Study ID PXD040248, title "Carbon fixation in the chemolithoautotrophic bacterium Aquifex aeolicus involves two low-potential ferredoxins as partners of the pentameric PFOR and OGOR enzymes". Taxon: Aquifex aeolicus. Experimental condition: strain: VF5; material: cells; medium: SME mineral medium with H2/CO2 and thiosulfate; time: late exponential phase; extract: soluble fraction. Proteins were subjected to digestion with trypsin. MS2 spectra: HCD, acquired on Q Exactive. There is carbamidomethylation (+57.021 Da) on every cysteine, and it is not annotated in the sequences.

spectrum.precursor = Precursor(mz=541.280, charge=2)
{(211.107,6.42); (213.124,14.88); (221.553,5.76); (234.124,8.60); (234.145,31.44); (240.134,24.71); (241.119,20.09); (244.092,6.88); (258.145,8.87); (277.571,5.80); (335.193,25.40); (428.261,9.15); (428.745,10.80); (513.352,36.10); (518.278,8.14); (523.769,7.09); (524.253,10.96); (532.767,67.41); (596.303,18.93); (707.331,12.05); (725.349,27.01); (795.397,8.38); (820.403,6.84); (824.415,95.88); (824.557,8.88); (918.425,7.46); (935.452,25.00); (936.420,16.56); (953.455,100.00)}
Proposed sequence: KEVENFTSK
ID confidence: firm
PTMs: none
Share of listed intensity explained: 74%
Backbone bonds with an ion: 7 of 8
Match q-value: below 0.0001
Organism: Aquifex aeolicus
Peak identities: y8 953.455, y7 824.415, precursor-NH3 2+ 532.767, y2 234.145, y6 725.349, y3 335.193, b8 935.452, b2-H2O 240.134, b2-NH3 241.119, y5 596.303, y6-H2O 707.331, b2 258.145, b8-NH3 918.425, internal EN 244.092